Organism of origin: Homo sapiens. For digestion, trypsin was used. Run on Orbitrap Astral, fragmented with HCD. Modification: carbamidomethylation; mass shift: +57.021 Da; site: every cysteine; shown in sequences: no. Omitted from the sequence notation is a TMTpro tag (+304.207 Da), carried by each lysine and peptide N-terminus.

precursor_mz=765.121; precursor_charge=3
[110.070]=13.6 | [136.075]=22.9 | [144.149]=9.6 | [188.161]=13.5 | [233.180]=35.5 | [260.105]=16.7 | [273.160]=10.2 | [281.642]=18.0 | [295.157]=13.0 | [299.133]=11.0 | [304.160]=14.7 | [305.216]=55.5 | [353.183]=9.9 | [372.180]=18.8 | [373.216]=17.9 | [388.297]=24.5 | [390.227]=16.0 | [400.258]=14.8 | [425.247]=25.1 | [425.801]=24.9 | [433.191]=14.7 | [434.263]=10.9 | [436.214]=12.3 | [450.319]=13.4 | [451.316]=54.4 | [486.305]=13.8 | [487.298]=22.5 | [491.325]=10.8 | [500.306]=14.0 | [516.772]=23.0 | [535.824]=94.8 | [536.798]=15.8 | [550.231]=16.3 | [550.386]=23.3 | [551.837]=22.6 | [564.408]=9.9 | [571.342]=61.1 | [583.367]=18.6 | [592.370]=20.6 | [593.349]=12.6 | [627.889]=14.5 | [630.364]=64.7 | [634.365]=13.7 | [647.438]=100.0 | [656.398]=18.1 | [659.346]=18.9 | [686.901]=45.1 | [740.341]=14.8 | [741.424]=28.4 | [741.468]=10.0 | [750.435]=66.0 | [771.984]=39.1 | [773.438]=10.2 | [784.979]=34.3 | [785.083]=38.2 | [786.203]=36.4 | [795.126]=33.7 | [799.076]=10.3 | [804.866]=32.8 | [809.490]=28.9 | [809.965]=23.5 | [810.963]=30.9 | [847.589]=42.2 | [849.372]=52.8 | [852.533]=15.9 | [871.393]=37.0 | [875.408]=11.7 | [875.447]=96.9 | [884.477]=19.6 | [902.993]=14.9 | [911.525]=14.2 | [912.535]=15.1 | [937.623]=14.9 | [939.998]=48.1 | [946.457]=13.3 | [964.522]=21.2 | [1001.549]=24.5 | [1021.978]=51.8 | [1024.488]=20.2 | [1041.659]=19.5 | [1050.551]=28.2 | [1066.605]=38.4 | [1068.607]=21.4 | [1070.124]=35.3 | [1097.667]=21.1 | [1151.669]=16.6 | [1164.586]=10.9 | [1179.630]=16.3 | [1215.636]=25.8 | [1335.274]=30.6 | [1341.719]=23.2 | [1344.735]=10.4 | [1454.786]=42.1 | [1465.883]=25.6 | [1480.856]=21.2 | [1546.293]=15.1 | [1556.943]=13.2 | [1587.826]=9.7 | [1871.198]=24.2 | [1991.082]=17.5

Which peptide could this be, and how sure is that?
KFGEAIGMGFPVK
Posterior probability: 99%

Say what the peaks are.
y1: 451.316
y2: 550.386
y3: 647.438
b4^2: 535.824
b5^2: 571.342
b6^2: 627.889
b7^2: 656.398
b9^2: 750.435
b9-18^2: 741.424
tag ion: 305.216

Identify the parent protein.
General transcription factor II-I (GTF2I, P78347), residues 879 to 891.

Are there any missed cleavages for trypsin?
Number missed: 1, directly after K1.

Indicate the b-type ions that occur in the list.
b4, b5, b6, b7 and b9.

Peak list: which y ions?
y1, y2 and y3.